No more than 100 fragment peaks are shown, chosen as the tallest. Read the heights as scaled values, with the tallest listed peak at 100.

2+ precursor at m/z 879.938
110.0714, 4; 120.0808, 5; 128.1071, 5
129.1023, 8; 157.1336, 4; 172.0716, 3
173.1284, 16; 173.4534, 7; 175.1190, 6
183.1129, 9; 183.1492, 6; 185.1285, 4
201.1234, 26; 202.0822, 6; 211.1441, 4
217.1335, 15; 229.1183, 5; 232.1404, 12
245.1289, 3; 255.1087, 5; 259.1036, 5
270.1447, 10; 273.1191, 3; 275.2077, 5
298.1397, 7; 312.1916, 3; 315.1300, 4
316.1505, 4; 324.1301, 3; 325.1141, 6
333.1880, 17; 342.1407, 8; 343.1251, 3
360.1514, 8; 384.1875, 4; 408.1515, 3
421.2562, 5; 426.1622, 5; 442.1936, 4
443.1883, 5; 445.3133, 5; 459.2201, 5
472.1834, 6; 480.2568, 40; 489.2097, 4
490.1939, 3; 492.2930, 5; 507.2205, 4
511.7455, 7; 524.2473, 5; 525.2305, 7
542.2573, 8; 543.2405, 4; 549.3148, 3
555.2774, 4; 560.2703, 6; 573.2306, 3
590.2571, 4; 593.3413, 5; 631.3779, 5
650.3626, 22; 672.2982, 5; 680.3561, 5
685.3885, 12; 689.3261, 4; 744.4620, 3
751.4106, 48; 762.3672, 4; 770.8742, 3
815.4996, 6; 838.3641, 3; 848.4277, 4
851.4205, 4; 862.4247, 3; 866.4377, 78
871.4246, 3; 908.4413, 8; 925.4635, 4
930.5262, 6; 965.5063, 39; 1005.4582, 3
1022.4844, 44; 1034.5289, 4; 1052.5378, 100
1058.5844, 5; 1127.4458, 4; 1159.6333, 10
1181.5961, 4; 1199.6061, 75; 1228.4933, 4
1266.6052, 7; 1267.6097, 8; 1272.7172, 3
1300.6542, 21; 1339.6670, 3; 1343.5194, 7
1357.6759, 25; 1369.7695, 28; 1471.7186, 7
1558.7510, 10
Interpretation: VTSNGTFSVDTGIFTGR
Confidence: firm, 99%
Alternatives: none found
Modified residues: none
Monoisotopic mass: 1757.8584 Da
Bonds covered: 15 of 16
Source protein: Phosphoenolpyruvate carboxykinase (ATP) (pckA, A0AA86AKD5)
Protein positions: 39-55
Measured neutral mass: 1757.861 Da
Fragment annotation:
120.0808 → F immonium
172.0716 → int NG
173.1284 → a2
175.1190 → y1
183.1129 → b2-18
201.1234 → b2
202.0822 → int SN
232.1404 → y2
255.1087 → int NGT-18
259.1036 → int SNG
270.1447 → b3-18
273.1191 → int NGT
298.1397 → int VDT-18
316.1505 → int VDT
333.1880 → y3
360.1514 → int TSNG
384.1875 → b4-18
442.1936 → b5-17
459.2201 → b5
480.2568 → y4
542.2573 → b6-18
543.2405 → b6-17
560.2703 → b6
593.3413 → y5
650.3626 → y6
689.3261 → b7-18
751.4106 → y7
770.8742 → y15-18^2+
848.4277 → y8-18
866.4377 → y8
871.4246 → precursor-17^2+
965.5063 → y9
1034.5289 → y10-18
1052.5378 → y10
1181.5961 → y11-18
1199.6061 → y11
1300.6542 → y12
1339.6670 → y13-18
1357.6759 → y13
1471.7186 → y14
1558.7510 → y15
Further peaks fit a co-eluting peptide: AIVHAGMGNGNPFPLTQDALADAVKK (3+), giving b2 185.1285, y2 275.2077, b4 421.2562, y4 445.3133, b5 492.2930, b6 549.3148, y6 631.3779, b7 680.3561, y7 744.4620, y8 815.4996, b9 851.4205, b10 908.4413, y9 930.5262, b11 1022.4844, y10 1058.5844, y11 1159.6333, b13 1266.6052, y12 1272.7172, y13 1369.7695

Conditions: Organisms in this study: Sulfurospirillum multivorans and Sulfurospirillum cavolei NBRC 109482. Proteomics of Sulfurospirillum multivorans and Sulfurospirillum cavolei to study fermentative hydrogen production. Cells were grown on pyruvate alone (fermentation) or pyruvate with fumarate as electron acceptor (respiration), and their proteomes were compared to identify the hydrogenase and enzymes involved in fermentation. Recorded for this sample: material: cells; extract: crude extract, short SDS gel cleanup. Protein digestion was performed with trypsin. Mass spectrometer Orbitrap Fusion, fragmentation HCD.